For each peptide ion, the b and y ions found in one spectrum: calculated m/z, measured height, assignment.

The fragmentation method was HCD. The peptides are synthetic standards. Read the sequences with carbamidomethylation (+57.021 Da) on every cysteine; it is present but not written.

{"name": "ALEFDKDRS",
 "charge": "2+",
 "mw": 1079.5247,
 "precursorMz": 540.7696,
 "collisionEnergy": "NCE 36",
 "mz_array": [185.1284, 253.1401, 262.1510, 310.6536, 314.1711, 377.1779, 384.1878, 448.7090, 488.2484, 505.2729, 620.2998, 767.3682, 896.4108, 1009.4949],
 "intensity_array": [529, 30, 280, 50, 90, 130, 170, 160, 40, 609, 490, 799, 999, 50],
 "assignment": ["b2", "y4 2+", "y2", "y5 2+", "b3", "y3", "y6 2+", "y7 2+", "b8 2+", "y4", "y5", "y6", "y7", "y8"]}

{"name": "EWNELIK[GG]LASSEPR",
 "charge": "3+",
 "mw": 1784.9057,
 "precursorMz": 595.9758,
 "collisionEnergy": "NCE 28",
 "mz_array": [175.1190, 272.1717, 316.1292, 401.2143, 430.1721, 488.2463, 501.2724, 557.8144, 559.2147, 575.2784, 614.3564, 646.3155, 672.2988, 678.8777, 735.8992, 759.3995, 785.3828, 1001.5374, 1027.5208, 1114.6215],
 "intensity_array": [30, 260, 50, 50, 40, 240, 310, 150, 50, 999, 90, 939, 100, 40, 160, 460, 100, 80, 40, 40],
 "assignment": ["y1", "y2", "b2", "y3", "b3", "y4", "y8 2+", "y9 2+", "b4", "y5", "y10 2+", "y6", "b5", "y11 2+", "y12 2+", "y7", "b6", "y8", "b7", "y9"]}

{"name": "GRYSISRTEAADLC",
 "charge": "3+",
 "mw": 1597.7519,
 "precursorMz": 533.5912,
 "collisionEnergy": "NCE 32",
 "mz_array": [179.0485, 292.1326, 525.7700, 561.2885, 596.8071, 654.3206, 710.8626],
 "intensity_array": [320, 30, 30, 40, 50, 999, 140],
 "assignment": ["y1", "y2", "b9 2+", "b10 2+", "b11 2+", "b12 2+", "b13 2+"]}

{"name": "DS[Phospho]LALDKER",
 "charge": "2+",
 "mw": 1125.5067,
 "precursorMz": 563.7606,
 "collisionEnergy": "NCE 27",
 "mz_array": [175.1190, 283.0326, 304.1616, 330.6874, 366.2060, 396.1166, 422.7480, 432.2565, 467.1537, 547.2834, 660.3675, 731.4046, 844.4887],
 "intensity_array": [160, 30, 90, 30, 140, 50, 190, 300, 60, 480, 709, 999, 40],
 "assignment": ["y1", "b2", "y2", "y5 2+", "y6 2+", "b3", "y7 2+", "y3", "b4", "y4", "y5", "y6", "y7"]}

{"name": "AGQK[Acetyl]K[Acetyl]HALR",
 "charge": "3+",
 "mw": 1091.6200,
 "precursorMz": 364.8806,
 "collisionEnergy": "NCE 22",
 "mz_array": [129.0659, 175.1190, 248.6532, 257.1244, 288.2030, 299.1714, 333.7059, 359.2401, 367.7008, 418.7587, 482.7880, 496.2990, 511.2987, 666.4045, 836.5101],
 "intensity_array": [130, 40, 50, 10, 40, 10, 100, 60, 10, 370, 230, 80, 999, 50, 30],
 "assignment": ["b2", "y1", "y4 2+", "b3", "y2", "b5 2+", "y5 2+", "y3", "b6 2+", "y6 2+", "y7 2+", "y4", "y8 2+", "y5", "y6"]}

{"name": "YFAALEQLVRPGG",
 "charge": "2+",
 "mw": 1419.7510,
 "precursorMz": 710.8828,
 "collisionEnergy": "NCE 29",
 "mz_array": [230.1135, 311.1390, 382.1761, 386.2146, 428.2378, 453.2133, 484.7798, 485.2831, 520.2984, 566.2973, 596.3297, 598.3671, 695.3399, 726.4257, 823.3985, 855.4683, 936.4825, 968.5524, 1035.5509, 1039.5895, 1110.6266, 1191.6521, 1257.6949],
 "intensity_array": [759, 999, 909, 979, 10, 330, 20, 529, 20, 110, 70, 340, 60, 539, 60, 879, 70, 629, 40, 470, 749, 350, 40],
 "assignment": ["y3", "b2", "b3", "y4", "y8 2+", "b4", "y9 2+", "y5", "y10 2+", "b5", "b10 2+", "y6", "b6", "y7", "b7", "y8", "b8", "y9", "b9", "y10", "y11", "b10", "y12"]}

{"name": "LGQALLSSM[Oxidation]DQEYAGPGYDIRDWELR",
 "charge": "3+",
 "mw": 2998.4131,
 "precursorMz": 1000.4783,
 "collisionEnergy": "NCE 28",
 "mz_array": [171.1128, 175.1190, 288.2030, 299.1714, 370.2085, 483.2926, 603.3250, 718.3519, 774.3837, 855.9153, 984.4659, 987.5370, 1041.9794, 1115.4971, 1202.5292, 1259.0712, 1315.6132, 1351.1317],
 "intensity_array": [100, 150, 200, 450, 400, 300, 200, 100, 150, 100, 325, 150, 75, 75, 999, 799, 250, 175],
 "assignment": ["b2", "y1", "y2", "b3", "b4", "b5", "y4", "y5", "y13 2+", "y14 2+", "y16 2+", "y7", "y17 2+", "y18 2+", "y20 2+", "y21 2+", "y22 2+", "y23 2+"]}

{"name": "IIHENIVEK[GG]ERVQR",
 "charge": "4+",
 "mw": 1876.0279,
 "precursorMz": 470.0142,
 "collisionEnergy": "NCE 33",
 "mz_array": [175.1190, 279.6772, 303.1775, 304.1635, 344.1985, 364.2343, 402.2459, 465.2674, 493.2769, 529.7887, 550.9605, 579.3229, 588.6552, 607.3198, 635.8649, 692.8864, 720.4039, 757.4077],
 "intensity_array": [70, 30, 10, 20, 20, 70, 20, 160, 70, 999, 230, 729, 70, 370, 60, 100, 180, 190],
 "assignment": ["y1", "y4 2+", "y2", "b5 2+", "y5 2+", "b3", "y3", "y6 2+", "b4", "y7 2+", "y12 3+", "y8 2+", "y13 3+", "b5", "y9 2+", "y10 2+", "b6", "y11 2+"]}

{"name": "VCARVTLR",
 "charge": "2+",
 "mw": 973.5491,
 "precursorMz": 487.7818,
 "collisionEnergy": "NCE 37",
 "mz_array": [175.1190, 260.1064, 288.2030, 322.7137, 331.1435, 344.1840, 358.2323, 389.2507, 438.2476, 487.2446, 586.3130, 687.3607, 715.4573, 800.4447, 875.4880],
 "intensity_array": [999, 230, 100, 30, 30, 20, 210, 170, 150, 140, 30, 220, 30, 170, 10],
 "assignment": ["y1", "b2", "y2", "y5 2+", "b3", "b6 2+", "y6 2+", "y3", "y7 2+", "b4", "b5", "b6", "y6", "b7", "y7"]}

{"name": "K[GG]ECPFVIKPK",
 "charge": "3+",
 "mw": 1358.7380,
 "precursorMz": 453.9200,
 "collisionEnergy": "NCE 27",
 "mz_array": [147.1128, 243.1759, 244.1656, 266.6129, 292.7101, 315.1392, 372.1878, 372.2605, 388.6734, 414.7707, 485.3446, 494.7860, 532.2184, 559.3074, 584.4130, 629.2712, 731.4814, 776.3396, 828.5342, 875.4080],
 "intensity_array": [60, 70, 679, 80, 90, 40, 140, 260, 70, 190, 999, 110, 619, 20, 839, 230, 190, 450, 200, 80],
 "assignment": ["y1", "y4 2+", "y2", "b3 2+", "y5 2+", "b4 2+", "b2", "y3", "b5 2+", "y7 2+", "y4", "y8 2+", "b3", "y9 2+", "y5", "b4", "y6", "b5", "y7", "b6"]}

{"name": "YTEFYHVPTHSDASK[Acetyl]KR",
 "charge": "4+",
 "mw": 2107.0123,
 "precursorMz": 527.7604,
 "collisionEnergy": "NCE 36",
 "mz_array": [175.1190, 265.1183, 316.1979, 390.2072, 417.2274, 468.9163, 485.7569, 536.2807, 560.3515, 572.2935, 584.8071, 615.3077, 631.3886, 634.3413, 648.9903, 702.8707, 746.4155, 784.4024, 833.4476, 841.3515, 970.5065, 1071.5542, 1168.6069],
 "intensity_array": [230, 150, 60, 40, 110, 160, 500, 220, 200, 160, 999, 50, 380, 480, 190, 110, 370, 120, 539, 50, 120, 60, 500],
 "assignment": ["y1", "b2", "y5 2+", "y10 3+", "y7 2+", "y12 3+", "y8 2+", "y9 2+", "y4", "y14 3+", "y10 2+", "y15 3+", "y5", "y11 2+", "y16 3+", "y12 2+", "y6", "y13 2+", "y7", "b6", "y8", "y9", "y10"]}

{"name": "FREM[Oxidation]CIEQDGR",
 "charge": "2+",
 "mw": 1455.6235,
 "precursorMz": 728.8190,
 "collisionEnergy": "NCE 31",
 "mz_array": [175.1190, 232.1404, 304.1768, 347.1674, 433.2194, 475.2259, 604.2686, 717.3526, 740.2855, 853.3695, 877.3832, 982.4121, 1024.4187, 1110.4707, 1153.4612, 1225.4977],
 "intensity_array": [70, 999, 40, 50, 20, 110, 70, 50, 20, 20, 40, 80, 20, 20, 30, 280],
 "assignment": ["y1", "y2", "b2", "y3", "b3", "y4", "y5", "y6", "b5", "b6", "y7", "b7", "y8", "b8", "y9", "b9"]}

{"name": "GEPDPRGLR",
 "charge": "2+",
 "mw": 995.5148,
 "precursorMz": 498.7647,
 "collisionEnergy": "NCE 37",
 "mz_array": [175.1190, 187.0713, 299.6928, 345.2245, 405.7327, 598.3784],
 "intensity_array": [40, 10, 999, 20, 30, 10],
 "assignment": ["y1", "b2", "y5 2+", "y3", "y7 2+", "y5"]}

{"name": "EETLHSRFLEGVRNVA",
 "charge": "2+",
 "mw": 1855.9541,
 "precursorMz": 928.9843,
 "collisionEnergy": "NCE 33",
 "mz_array": [259.0925, 360.1401, 459.2674, 610.2831, 615.3573, 624.3464, 650.3200, 692.8759, 699.8542, 744.3999, 749.4178, 777.9048, 799.9417, 834.9263, 853.4163, 857.4839, 864.4630, 884.4604, 1004.5524, 1113.5687, 1242.6113, 1398.7012],
 "intensity_array": [80, 220, 100, 160, 719, 160, 200, 260, 80, 100, 120, 619, 999, 340, 180, 160, 659, 220, 280, 80, 380, 80],
 "assignment": ["b2", "b3", "y4", "b5", "y6", "y11 2+", "b11 2+", "y12 2+", "b12 2+", "y7", "y13 2+", "b13 2+", "y14 2+", "b14 2+", "b7", "y8", "y15 2+", "b15 2+", "y9", "b9", "b10", "b12"]}